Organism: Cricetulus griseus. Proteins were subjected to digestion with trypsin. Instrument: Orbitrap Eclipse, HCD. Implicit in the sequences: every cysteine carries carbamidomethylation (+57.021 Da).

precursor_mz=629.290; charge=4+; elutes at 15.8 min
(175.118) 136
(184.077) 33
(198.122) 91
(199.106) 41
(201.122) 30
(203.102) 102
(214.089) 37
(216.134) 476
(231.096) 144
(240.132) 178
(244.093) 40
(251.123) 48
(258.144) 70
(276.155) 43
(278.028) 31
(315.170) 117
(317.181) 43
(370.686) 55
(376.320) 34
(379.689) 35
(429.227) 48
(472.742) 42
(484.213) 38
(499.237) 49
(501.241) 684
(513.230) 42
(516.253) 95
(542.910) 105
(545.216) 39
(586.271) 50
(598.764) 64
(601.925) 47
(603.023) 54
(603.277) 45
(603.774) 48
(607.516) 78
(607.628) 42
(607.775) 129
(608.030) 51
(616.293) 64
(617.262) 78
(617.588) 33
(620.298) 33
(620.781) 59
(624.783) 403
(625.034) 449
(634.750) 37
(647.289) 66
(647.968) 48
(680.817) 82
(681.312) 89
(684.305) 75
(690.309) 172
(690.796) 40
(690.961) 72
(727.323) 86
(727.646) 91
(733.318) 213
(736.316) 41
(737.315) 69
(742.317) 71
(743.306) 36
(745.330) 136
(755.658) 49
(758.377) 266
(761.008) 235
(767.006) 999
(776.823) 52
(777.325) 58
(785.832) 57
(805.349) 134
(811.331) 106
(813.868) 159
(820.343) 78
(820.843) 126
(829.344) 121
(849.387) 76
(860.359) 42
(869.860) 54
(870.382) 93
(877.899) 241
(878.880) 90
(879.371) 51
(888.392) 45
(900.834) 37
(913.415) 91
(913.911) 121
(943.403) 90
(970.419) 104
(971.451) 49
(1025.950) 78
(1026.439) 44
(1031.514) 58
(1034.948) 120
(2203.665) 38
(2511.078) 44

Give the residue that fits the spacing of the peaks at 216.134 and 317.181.
Gap 101.047: threonine (T), residue mass 101.048.

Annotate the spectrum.
175.118 (y1), 501.241 (y4), 251.123 (y4++), 315.170 (y5++), 758.377 (y6), 379.689 (y6++), 429.227 (y7++), 472.742 (y8++), 1031.514 (y9), 516.253 (y9++), 616.293 (y11++), 680.817 (y12++), 745.330 (y13++), 813.868 (y14++), 542.910 (y14+++), 849.387 (y15++), 877.899 (y16++), 913.415 (y17++), 647.289 (y18+++), 1034.948 (y19++), 690.309 (y19+++), 733.318 (y20+++), 767.006 (y21+++), 216.134 (b2), 317.181 (b3), 888.392 (b9), 513.230 (b10++), 742.317 (b14++), 785.832 (b15++), 829.344 (b16++), 878.880 (b17++), 943.403 (b18++), 484.213 (y4-NH3), 370.686 (y6-H2O++), 607.775 (y11-NH3++), 805.349 (y14-NH3++), 1025.950 (y19-H2O++), 1026.439 (y19-NH3++), 198.122 (b2-H2O), 199.106 (b2-NH3), 870.382 (b9-H2O), 776.823 (b15-H2O++), 777.325 (b15-NH3++), 820.343 (b16-H2O++), 820.843 (b16-NH3++), 624.783 (prec-H2O++++), 625.034 (prec-NH3++++), 203.102 (int TE-CO), 231.096 (int TE), 240.132 (int EK-H2O), 244.093 (int EN), 258.144 (int EK), 681.312 (y12++ isotope), 913.911 (y17++ isotope)

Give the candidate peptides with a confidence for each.
SKTEENAGAHEEAESSVEKPNDR (confident)

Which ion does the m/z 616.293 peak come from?
It is y11++ at m/z 616.293: the last 11 residues (AESSVEKPNDR), charge 2+.